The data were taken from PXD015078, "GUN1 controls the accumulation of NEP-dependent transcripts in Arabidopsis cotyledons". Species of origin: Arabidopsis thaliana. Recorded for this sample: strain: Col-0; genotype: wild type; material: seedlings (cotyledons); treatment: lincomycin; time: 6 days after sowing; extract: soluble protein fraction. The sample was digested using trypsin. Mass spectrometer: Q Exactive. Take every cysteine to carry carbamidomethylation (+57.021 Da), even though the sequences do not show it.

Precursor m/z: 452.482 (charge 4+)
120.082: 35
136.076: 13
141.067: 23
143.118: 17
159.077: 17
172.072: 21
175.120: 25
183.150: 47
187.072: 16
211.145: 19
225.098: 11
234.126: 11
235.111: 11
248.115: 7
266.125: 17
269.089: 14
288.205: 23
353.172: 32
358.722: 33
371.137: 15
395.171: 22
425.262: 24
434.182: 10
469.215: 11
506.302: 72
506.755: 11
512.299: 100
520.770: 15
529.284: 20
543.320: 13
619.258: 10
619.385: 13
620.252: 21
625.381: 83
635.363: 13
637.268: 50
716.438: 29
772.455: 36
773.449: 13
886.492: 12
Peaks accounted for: 175.120 y1 +R; 288.205 y2 +I; 425.262 y3 +H; 512.299 y4 +S; 625.381 y5 +L; 772.455 y6 +F; 886.492 y7 +N; 529.284 y9²⁺ +GN; 266.125 b3 +GAH; 395.171 b4 +E; 637.268 b7 +GQG; 520.770 y9-NH3²⁺; 248.115 b3-H2O; 434.182 b5-H2O; 619.258 b7-H2O; 620.252 b7-NH3; 159.077 int. EG-CO; 172.072 int. GN; 187.072 int. EG; 225.098 int. SH; 120.082 imm. F
Suggested sequence: GAHEGQGLGNNFLSHIR - near certain, 99%
Elemental formula: C77H119N27O24; Matched intensity: 59%; Bond coverage: 11 of 16; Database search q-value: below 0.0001; Protein: Obg-like ATPase 1 (YchF1, Q9SA73); Protein positions: 101-117; Residues the ladder does not order: G1-H3, G5-G7, G9-N10